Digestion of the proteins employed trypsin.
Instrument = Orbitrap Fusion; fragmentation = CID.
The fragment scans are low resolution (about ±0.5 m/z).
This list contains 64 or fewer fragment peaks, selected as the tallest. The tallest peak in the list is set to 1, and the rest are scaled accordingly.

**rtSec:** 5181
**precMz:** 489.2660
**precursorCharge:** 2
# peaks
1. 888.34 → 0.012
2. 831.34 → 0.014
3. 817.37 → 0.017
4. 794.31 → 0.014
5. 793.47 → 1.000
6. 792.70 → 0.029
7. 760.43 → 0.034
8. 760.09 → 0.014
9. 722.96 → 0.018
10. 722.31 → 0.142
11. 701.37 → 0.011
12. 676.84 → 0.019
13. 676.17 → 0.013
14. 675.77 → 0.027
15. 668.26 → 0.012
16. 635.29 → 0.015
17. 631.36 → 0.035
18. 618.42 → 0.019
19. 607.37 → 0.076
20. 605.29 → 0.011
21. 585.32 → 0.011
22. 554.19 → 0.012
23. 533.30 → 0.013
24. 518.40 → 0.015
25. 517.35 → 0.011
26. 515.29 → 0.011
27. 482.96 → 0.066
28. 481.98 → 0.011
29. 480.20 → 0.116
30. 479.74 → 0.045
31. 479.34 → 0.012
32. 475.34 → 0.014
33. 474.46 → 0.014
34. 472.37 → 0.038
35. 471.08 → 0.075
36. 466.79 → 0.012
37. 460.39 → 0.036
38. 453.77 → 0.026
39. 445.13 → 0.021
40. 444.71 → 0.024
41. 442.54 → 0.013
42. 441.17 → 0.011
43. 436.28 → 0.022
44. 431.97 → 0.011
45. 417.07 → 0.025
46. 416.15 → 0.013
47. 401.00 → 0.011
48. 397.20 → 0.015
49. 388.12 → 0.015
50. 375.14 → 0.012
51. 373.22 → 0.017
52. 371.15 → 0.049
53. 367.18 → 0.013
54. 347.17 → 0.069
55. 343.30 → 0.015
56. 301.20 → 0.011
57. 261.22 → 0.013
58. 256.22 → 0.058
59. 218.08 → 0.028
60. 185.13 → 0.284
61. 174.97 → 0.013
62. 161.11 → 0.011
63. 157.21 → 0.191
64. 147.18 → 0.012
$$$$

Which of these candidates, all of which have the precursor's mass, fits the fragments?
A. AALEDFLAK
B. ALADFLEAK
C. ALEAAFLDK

ALADFLEAK, choice B. Series b and y, matched ions: 7 for A, 16 for B and 8 for C.

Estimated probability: 99%
Fragment assignments: {"y7+": 793.47, "b2+": 185.13, "a2+": 157.21, "y6+": 722.31, "parent-H2O++": 480.20, "y5+": 607.37, "y3+": 347.17, "b3+": 256.22, "b4+": 371.15, "y4+": 460.39, "b6+": 631.36, "b7+": 760.43, "y2+": 218.08, "y8++": 453.77, "y8-H2O++": 444.71, "y7+ isotope": 794.31}